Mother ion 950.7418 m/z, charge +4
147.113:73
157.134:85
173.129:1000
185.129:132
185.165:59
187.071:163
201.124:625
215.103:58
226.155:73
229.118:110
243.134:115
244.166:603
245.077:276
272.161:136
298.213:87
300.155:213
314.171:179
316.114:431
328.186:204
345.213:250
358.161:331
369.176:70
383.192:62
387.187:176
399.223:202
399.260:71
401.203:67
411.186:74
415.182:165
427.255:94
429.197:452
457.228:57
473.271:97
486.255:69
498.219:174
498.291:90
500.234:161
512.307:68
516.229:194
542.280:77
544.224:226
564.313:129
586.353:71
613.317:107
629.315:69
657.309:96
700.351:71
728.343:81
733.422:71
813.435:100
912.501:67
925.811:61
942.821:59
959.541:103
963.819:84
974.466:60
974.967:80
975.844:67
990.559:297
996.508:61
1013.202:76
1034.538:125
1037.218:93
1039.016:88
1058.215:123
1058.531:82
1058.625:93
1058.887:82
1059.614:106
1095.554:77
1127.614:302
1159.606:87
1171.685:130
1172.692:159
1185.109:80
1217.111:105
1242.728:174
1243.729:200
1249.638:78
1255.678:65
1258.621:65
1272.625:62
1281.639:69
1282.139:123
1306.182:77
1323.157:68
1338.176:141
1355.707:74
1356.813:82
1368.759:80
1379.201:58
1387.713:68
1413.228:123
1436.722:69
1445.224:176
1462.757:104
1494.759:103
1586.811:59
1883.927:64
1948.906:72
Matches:
  SLADELALVDVLEDKLKGEM[+15.9949]MDLQHGSLFLQTPK [0.50]
  SLADELALVDVLEDKLKGEMM[+15.9949]DLQHGSLFLQTPK [0.45]
Protein: L-lactate dehydrogenase B chain (LDHB, P07195)
Residues: 44-77
Observed mass: 3798.938 Da
Interpreted peaks (best match): 147.113: y1, 244.166: y2, 345.213: y3, 473.271: y4, 586.353: y5, 733.422: y6, 990.559: y9, 1127.614: y10, 564.313: y10 2+, 1255.678: y11, 1368.759: y12, 974.466: y17 2+, 996.508: y26 3+, 201.124: b2, 272.161: b3, 387.187: b4, 516.229: b5, 629.315: b6, 700.351: b7, 813.435: b8, 912.501: b9, 226.155: y2-H2O, 328.186: y3-NH3, 1883.927: y17-CH4SO, 1272.625: y22-NH3 2+, 369.176: b4-H2O, 498.219: b5-H2O, 173.129: a2, 298.213: int(LAL), 300.155: int(LAD), 314.171: int(ELA), 316.114: int(ADE), 358.161: int(DEL), 399.223: int(ALVD), 427.255: int(ELAL), 429.197: int(LADE), 457.228: int(DVLE), 486.255: int(LEDK), 974.967: y17 2+ M+1

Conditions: The biological material was derived from Homo sapiens. Conditions of this sample: clinical group: histologically normal; time: fetal; material: heart; extract: SDS-PAGE gel protein fractionation; method: gel fractionation, LTQ Orbitrap Velos; fraction: 18. Enzymatic digestion was performed using trypsin. Precursor fragmentation: HCD.